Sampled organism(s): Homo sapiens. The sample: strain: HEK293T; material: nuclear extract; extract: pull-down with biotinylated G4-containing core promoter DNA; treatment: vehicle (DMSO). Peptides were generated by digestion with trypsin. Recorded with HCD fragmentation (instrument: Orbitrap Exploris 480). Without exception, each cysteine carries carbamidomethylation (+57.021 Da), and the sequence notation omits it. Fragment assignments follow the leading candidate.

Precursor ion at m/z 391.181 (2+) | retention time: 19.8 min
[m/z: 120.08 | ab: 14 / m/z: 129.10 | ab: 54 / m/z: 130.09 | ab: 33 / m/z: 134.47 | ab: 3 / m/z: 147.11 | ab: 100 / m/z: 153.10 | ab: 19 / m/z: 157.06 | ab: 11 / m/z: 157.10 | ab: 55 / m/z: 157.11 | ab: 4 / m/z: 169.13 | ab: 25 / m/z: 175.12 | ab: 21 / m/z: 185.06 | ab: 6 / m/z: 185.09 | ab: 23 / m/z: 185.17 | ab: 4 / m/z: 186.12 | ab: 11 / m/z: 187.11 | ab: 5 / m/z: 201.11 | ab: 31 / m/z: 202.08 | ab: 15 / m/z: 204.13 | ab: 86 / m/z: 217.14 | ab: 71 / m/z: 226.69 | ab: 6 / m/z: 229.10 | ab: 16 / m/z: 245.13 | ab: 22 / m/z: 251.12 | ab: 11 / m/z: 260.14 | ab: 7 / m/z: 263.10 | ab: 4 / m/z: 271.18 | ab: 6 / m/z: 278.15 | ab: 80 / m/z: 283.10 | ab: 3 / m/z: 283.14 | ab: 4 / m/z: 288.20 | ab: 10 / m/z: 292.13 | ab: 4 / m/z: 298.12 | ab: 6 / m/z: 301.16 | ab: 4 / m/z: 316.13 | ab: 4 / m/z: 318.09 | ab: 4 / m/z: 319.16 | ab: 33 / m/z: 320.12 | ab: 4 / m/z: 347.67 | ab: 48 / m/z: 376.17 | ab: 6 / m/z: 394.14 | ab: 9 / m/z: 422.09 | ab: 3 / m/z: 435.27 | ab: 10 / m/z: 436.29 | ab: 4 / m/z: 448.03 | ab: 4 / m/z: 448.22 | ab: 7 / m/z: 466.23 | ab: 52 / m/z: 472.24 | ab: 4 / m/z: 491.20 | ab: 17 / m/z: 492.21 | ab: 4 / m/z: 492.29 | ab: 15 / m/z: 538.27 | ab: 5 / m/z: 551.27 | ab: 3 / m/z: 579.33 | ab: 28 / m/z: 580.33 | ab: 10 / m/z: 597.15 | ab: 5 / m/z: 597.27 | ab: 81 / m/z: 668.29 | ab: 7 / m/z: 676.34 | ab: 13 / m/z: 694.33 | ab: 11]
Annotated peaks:
m/z 120.08: immonium F
m/z 129.10: y1-H2O
m/z 130.09: y1-NH3
m/z 147.11: y1
m/z 157.10: a2
m/z 185.09: b2
m/z 186.12: y2-H2O
m/z 187.11: y2-NH3
m/z 201.11: int PM-CO
m/z 204.13: y2
m/z 229.10: int PM
m/z 263.10: int FD
m/z 298.12: b3-H2O
m/z 301.16: y3-H2O
m/z 316.13: b3
m/z 319.16: y3
m/z 347.67: y6++
m/z 394.14: int MFD
m/z 448.22: y4-H2O
m/z 466.23: y4
m/z 491.20: int PMFD
m/z 597.27: y5
m/z 694.33: y6
Peptide candidates:
1. SPMFDGK - firm, 99%
Chemical formula: C34H52N8O11S
Share of listed intensity explained: 61%
Protein: Poly [ADP-ribose] polymerase 1 (PARP1, P09874)
Species: Homo sapiens
Measured neutral mass: 780.347 Da